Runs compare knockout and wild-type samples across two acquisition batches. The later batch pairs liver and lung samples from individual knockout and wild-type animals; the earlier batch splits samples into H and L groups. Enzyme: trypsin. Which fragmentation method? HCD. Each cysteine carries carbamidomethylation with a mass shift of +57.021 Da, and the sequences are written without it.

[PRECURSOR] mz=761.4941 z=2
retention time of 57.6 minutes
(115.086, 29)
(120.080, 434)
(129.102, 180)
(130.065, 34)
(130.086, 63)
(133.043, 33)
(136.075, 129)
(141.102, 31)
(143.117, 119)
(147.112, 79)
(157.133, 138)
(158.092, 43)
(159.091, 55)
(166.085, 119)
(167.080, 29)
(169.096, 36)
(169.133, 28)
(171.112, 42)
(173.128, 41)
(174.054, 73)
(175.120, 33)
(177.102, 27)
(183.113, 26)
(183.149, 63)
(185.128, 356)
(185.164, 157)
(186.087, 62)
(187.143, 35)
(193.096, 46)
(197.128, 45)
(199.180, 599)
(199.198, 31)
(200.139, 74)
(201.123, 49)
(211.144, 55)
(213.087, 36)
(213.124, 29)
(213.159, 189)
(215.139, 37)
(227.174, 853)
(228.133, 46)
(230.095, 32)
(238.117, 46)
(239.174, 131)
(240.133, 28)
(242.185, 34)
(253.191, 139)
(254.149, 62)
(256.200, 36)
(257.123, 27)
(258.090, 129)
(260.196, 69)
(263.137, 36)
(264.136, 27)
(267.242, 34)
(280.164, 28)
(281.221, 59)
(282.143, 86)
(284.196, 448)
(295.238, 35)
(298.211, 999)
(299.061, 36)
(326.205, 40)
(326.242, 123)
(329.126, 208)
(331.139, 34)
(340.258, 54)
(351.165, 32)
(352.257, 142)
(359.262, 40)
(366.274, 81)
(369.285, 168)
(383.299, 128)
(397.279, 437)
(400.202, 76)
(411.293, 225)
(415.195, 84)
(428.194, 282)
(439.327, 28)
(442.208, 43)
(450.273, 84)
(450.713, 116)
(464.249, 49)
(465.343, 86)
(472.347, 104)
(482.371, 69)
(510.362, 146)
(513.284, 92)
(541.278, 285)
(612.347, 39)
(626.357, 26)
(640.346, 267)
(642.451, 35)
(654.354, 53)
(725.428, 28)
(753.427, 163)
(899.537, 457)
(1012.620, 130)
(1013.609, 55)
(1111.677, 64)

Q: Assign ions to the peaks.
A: 298.211 = b3+, 227.174 = b2+, 199.180 = a2+, 899.537 = y8+, 284.196 = internal ALV, 397.279 = internal LALV, 541.278 = internal PCAVL, 428.194 = internal PCAV, 640.346 = internal PCAVLV, 411.293 = b4+, 329.126 = internal PCA, 129.102 = y1-H2O+, 510.362 = b5+, 1012.620 = y9+, 383.299 = a4+, 326.242 = internal LVI, 472.347 = y4+, 450.273 = y8++, 147.112 = y1+, 260.196 = y2+, 482.371 = a5+, 1111.677 = y10+, 130.086 = y1-NH3+, 442.208 = internal IPCA, 359.262 = y3+, 642.451 = y6+, 242.185 = y2-H2O+, 133.043 = immonium C(cam)

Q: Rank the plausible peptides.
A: ILALVIPCAVLVLK
Confidence in the match: 99%
Not ruled out: nothing close

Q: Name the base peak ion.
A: What appears at m/z 298.211 is b3+, namely the first 3 residues (ILA), charge 1+.

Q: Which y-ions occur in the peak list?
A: y1, y2, y3, y4, y6, y8, y9 and y10.

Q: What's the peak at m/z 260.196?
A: The ion at m/z 260.196 is y2+, corresponding to the last 2 residues (LK), charge 1+.

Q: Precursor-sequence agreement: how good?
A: We calculate m/z 761.4937, so the error is +0.6 ppm.